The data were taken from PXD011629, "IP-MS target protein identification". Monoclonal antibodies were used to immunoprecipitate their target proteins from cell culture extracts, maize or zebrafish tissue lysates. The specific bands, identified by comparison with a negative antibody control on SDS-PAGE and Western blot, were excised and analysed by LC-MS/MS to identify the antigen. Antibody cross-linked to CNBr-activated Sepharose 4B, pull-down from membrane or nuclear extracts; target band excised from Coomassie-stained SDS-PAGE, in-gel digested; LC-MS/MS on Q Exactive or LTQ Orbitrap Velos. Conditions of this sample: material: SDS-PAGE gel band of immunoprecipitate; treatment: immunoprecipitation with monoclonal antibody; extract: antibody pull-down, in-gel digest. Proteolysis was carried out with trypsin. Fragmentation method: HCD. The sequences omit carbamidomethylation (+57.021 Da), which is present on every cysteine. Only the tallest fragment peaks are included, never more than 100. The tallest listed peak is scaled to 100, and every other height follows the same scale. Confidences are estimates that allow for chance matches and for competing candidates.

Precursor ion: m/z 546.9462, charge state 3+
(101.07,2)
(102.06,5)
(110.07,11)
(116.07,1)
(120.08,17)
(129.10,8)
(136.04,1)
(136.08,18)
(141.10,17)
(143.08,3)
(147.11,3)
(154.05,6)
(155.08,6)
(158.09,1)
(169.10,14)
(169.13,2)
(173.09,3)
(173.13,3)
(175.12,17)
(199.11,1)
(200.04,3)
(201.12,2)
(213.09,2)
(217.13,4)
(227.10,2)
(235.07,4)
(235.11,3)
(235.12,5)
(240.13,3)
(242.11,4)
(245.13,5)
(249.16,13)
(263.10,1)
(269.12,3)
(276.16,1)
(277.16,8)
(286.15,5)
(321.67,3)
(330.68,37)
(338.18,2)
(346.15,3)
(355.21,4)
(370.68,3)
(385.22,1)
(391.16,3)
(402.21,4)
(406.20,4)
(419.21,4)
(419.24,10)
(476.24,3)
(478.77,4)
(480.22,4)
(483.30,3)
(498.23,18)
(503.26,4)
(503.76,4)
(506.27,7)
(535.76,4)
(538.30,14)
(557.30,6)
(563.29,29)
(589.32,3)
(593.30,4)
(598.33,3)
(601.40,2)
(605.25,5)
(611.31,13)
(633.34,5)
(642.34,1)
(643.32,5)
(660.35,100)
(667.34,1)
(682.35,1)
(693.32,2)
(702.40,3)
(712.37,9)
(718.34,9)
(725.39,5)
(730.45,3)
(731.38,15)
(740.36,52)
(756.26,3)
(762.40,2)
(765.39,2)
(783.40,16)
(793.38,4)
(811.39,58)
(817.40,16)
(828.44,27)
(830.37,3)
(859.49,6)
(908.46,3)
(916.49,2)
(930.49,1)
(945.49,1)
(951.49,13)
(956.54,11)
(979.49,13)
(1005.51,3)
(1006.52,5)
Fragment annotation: {"175.12": "y_1", "419.24": "y_3", "506.27": "y_4", "563.29": "y_5", "660.35": "y_6", "330.68": "y_6^2+", "731.38": "y_7", "828.44": "y_8", "286.15": "b_2", "498.23": "b_4", "611.31": "b_5", "740.36": "b_6", "370.68": "b_6^2+", "811.39": "b_7", "406.20": "b_7^2+", "908.46": "b_8", "979.49": "b_9", "158.09": "y_1-NH3", "402.21": "y_3-NH3", "245.13": "y_4-NH3^2+", "642.34": "y_6-H2O", "643.32": "y_6-NH3", "321.67": "y_6-H2O^2+", "269.12": "b_2-NH3", "480.22": "b_4-H2O", "593.30": "b_5-H2O", "793.38": "b_7-H2O", "102.06": "a_1", "355.21": "a_3", "783.40": "a_7", "951.49": "a_9", "141.10": "internal-AP-CO", "155.08": "internal-PG", "169.10": "internal-AP", "213.09": "internal-PD", "240.13": "internal-APA", "242.11": "internal-PGS", "120.08": "imm(F)"}
Best match: ERPDLEAPAPGSPFR (secure, 99%)
Calculated mass: 1637.8162 Da
Mass error: +0.4 ppm
Share of listed intensity explained: 67%
Bonds covered: 11 of 14
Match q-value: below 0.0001
Likely interfering peptide: HPEELSLLR/2 at m/z 547.30, with b_2 235.12, y_5 601.40, b_6 693.32, y_6 730.45, y_7 859.49, y_8 956.54